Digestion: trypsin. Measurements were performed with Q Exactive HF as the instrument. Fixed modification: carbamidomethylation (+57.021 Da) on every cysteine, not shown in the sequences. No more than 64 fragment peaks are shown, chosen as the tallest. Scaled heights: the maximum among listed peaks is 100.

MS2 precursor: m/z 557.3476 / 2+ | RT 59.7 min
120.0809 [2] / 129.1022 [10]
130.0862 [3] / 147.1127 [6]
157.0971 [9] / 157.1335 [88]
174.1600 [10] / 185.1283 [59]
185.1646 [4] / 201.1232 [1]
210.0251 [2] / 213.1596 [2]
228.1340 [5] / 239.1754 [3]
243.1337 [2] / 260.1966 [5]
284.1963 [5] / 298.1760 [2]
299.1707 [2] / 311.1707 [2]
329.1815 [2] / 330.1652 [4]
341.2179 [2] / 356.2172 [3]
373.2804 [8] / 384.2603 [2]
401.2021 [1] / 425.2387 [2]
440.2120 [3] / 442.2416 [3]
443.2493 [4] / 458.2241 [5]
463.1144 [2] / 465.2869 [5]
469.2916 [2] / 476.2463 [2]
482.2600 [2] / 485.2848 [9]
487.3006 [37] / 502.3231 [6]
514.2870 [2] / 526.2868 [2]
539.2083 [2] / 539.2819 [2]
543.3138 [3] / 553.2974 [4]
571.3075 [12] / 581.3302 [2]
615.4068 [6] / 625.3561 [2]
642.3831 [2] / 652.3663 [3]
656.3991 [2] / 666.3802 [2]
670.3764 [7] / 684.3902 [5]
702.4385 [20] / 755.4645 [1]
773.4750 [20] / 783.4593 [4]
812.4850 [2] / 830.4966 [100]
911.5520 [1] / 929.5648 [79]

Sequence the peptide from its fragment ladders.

Given a precursor m/z of 557.3476 and a charge of 2+, the neutral mass equals 1112.681 Da.

Reading the y ions from the C-terminus, with water plus a proton (19.018) as the start:
y1 147.1127: +128.0949 = K
y2 260.1966: +113.0839 = L/I
y3 373.2804: +113.0838 = L/I
y4 502.3231: +129.0427 = E
y5 615.4068: +113.0837 = L/I
y6 702.4385: +87.0317 = S
y7 773.4750: +71.0365 = A
y8 830.4966: +57.0216 = G
y9 929.5648: +99.0682 = V
Gap from the last y ion to MH+: 184.12 = maybe A + L/I; order not shown

The b ions, taken from the N-terminus, build up from a proton (1.007):
b2 185.1283: +184.1210 = maybe A + L/I; order not shown
b3 284.1963: +99.0680 = V
b4 341.2179: +57.0216 = G

The steps fix <184.1210>VGASLELLK, where a mass stands for residues that they leave open. L is written for L/I.

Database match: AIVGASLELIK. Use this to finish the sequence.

184.1210: AI, 184.121 by calculation
Whole peptide: calculated 1112.681 Da, measured 1112.681.

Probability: 99%
Peaks accounted for: 129.10 (y1-H2O) | 130.09 (y1-NH3) | 147.11 (y1) | 157.10 (int(VG)) | 157.13 (a2) | 185.13 (b2) | 185.16 (int(IV-CO)) | 201.12 (int(SL)) | 213.16 (int(IV)) | 228.13 (int(VGA)) | 243.13 (int(LE)) | 260.20 (y2) | 284.20 (b3) | 329.18 (int(GASL)) | 330.17 (int(SLE)) | 341.22 (b4) | 356.22 (int(LEL)) | 373.28 (y3) | 401.20 (int(ASLE)) | 443.25 (int(SLEL)) | 465.29 (y9++) | 502.32 (y4) | 615.41 (y5) | 702.44 (y6) | 755.46 (y7-H2O) | 773.48 (y7) | 812.49 (y8-H2O) | 830.50 (y8) | 911.55 (y9-H2O) | 929.56 (y9)